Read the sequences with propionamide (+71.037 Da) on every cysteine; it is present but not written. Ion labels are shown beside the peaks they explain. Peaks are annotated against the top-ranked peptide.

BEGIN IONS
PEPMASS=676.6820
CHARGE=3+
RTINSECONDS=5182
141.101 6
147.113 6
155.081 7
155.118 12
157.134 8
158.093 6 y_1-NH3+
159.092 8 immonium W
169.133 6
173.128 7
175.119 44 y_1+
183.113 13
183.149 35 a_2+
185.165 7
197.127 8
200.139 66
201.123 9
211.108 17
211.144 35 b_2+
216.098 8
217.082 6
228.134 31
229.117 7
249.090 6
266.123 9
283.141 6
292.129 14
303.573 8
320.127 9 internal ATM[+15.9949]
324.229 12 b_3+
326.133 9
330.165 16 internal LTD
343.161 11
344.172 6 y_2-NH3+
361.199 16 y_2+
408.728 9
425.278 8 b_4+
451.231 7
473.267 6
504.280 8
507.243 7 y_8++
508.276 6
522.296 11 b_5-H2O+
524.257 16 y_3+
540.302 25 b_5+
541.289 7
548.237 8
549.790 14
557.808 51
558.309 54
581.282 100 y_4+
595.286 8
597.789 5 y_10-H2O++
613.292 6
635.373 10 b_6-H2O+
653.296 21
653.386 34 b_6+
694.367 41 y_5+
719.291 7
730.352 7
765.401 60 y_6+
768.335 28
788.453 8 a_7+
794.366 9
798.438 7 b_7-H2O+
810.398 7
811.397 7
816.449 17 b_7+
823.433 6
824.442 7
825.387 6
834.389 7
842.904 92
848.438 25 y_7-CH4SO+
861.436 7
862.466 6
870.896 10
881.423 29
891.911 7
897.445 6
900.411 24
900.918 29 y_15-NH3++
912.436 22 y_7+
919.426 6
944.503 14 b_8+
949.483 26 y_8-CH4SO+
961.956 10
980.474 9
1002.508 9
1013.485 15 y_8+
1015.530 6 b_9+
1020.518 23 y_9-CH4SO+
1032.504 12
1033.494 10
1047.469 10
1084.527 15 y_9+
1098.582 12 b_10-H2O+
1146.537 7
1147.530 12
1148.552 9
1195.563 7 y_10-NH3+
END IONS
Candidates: {"PLLTDLYQATM[+15.9949]ALGYWR": "99%"}
Elemental formula: C94H142N22O26S; Theoretical neutral mass: 2027.0186 Da; Precursor mass error: +2.7 ppm; Bond coverage: 15 of 16; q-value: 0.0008; Neutral mass: 2027.024 Da

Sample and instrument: Sample: Bos taurus. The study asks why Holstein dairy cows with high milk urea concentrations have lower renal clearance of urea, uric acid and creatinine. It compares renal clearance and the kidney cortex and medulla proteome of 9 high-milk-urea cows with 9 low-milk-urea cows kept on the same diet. The sample: strain: German Holstein; material: kidney cortex and medulla; medium: total mixed ration, 15% crude protein. The proteins were cleaved with trypsin. Acquisition was done on Q Exactive HF.